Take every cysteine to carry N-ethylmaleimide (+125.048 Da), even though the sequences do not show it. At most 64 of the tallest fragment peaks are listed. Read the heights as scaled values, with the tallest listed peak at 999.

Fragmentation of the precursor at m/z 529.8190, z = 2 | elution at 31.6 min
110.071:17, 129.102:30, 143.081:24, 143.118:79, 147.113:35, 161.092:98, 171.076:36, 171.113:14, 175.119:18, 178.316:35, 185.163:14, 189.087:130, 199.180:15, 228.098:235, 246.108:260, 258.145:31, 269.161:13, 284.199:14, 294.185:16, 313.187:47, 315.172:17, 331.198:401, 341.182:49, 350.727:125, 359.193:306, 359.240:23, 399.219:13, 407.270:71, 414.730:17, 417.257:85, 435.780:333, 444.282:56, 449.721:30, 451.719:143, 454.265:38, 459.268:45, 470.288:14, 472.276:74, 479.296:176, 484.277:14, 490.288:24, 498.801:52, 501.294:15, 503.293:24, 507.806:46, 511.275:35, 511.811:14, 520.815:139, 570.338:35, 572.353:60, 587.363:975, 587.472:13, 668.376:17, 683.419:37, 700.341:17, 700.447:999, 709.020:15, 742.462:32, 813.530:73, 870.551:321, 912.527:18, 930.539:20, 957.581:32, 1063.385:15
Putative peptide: TSGIIGINRK, probability 99%
Mods: none; Calculated monoisotopic mass: 1057.6244 Da; Intensity explained: 86%; Observed mass: 1057.623 Da; Specificity: one end was not made by the enzyme; Order not shown by the fragments: G6-I7, N8-R9
Fragment assignments:
700.447 → y(6)
587.363 → y(5)
331.198 → a(4)
435.780 → y(8)^2+
870.551 → y(8)
359.193 → b(4)
246.108 → b(3)
228.098 → b(3)-18
479.296 → y(9)^2+
520.815 → parent-18^2+
189.087 → b(2)
350.727 → y(6)^2+
161.092 → a(2)
417.257 → y(3)
143.118 → int GI-28
472.276 → b(5)
813.530 → y(7)
407.270 → y(7)^2+
444.282 → a(5)
341.182 → b(4)-18
454.265 → b(5)-18
683.419 → y(6)-17
171.076 → b(2)-18
570.338 → y(5)-17
147.113 → y(1)
957.581 → y(9)
258.145 → int SGI
129.102 → y(1)-18
912.527 → b(9)
294.185 → y(5)^2+
284.199 → int GII
470.288 → y(9)-18^2+
171.113 → int GI

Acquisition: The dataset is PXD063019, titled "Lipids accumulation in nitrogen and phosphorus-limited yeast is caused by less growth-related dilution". Organisms in this study: Yarrowia lipolytica and Rhodotorula toruloides. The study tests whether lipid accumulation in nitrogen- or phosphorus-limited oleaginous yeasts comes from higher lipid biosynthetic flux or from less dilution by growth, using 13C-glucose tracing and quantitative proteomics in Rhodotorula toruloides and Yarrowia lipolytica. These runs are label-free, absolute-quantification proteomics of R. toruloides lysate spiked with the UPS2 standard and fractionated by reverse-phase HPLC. Recorded for this sample: strain: IFO0880; material: cells; method: label-free data-dependent acquisition, Orbitrap Fusion Lumos. Protein cleavage by trypsin. Dissociation method: HCD.